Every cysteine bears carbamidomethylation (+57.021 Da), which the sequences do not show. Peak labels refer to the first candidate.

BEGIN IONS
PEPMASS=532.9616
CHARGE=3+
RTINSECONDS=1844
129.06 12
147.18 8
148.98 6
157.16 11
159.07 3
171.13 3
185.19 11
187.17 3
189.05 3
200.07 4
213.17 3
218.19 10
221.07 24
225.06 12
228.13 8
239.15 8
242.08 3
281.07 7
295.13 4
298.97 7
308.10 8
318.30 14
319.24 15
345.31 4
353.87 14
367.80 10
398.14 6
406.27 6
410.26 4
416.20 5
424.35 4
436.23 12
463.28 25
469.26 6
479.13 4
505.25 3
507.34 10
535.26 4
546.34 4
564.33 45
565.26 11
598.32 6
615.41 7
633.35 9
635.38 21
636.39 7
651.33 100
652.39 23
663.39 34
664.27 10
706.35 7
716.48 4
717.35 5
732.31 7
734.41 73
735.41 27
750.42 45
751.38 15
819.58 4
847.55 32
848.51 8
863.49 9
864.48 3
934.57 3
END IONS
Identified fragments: 129.06 [y1-H2O]; 147.18 [y1]; 171.13 [b2]; 218.19 [y2]; 319.24 [y3]; 367.80 [b8²⁺]; 406.27 [y4]; 424.35 [b9²⁺]; 436.23 [b4]; 463.28 [y5]; 507.34 [b5]; 564.33 [y6 or b6]; 633.35 [y7-H2O]; 635.38 [a7]; 651.33 [y7]; 652.39 [y7 13C]; 663.39 [b7]; 664.27 [b7 13C]; 734.41 [b8]; 735.41 [b8 13C]; 750.42 [y8]; 751.38 [y8 13C]; 847.55 [b9]; 848.51 [b9 13C]; 863.49 [y9]; 864.48 [y9 13C]; 934.57 [y10]
Putative peptide: GLHQAGVAIVSTGSTAK
Confidence in the match: 99%
Modified residues: none | Formula: C68H117N21O23 | Theoretical neutral mass: 1595.8631 Da | Mass error: -0.1 ppm | Matched intensity: 69% | Cleavages seen: 12 of 16 | Source protein: Bifunctional purine biosynthesis protein PurH (purH, I7GFE4) | Residues: 26-42 | Precursor neutral mass: 1595.863 Da | Residues the ladder does not order: G1-L2, H3-Q4, G6-V7, S11-T12

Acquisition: The specimen is from Mycolicibacterium smegmatis. The sample: material: whole cells; medium: Middlebrook 7H9; time: mid-exponential phase (OD600 0.8); genotype: nagA deletion mutant. The proteins underwent trypsin digestion. Acquired on Orbitrap Fusion. Expect fragment mass errors of up to 0.5 m/z.